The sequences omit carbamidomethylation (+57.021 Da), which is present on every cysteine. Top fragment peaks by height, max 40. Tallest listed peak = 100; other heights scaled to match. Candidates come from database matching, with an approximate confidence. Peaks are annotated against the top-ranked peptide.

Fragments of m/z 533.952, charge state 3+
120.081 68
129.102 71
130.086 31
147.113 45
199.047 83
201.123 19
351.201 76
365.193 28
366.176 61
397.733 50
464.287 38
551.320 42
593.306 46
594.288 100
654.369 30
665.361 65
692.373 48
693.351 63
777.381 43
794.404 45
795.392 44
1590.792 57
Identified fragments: 147.113: y1 | 351.201: y3 | 464.287: y4 | 551.320: y5 | 665.361: y6 | 794.404: y7 | 366.176: b3 | 594.288: b5 | 693.351: b6 | 129.102: y1-H2O | 130.086: y1-NH3 | 777.381: y7-NH3 | 201.123: a2 | 120.081: F immonium
Call: VEHIDVLENSLGFK, 99%
Formula: C72H114N18O23 | Source protein: Lipocalin/cytosolic fatty-acid binding domain-containing protein (Mup4-ps5, M0R620) | Location: 60-73 | Measured neutral mass: 1598.834 Da | Specificity: one end was not made by the enzyme | Stretches of unproven order: V1-H3, I4-D5, G12-F13

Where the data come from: This sample is of Rattus norvegicus origin. Recorded for this sample: method: nanoLC-MS/MS, data-dependent acquisition, label-free. enzyme=trypsin.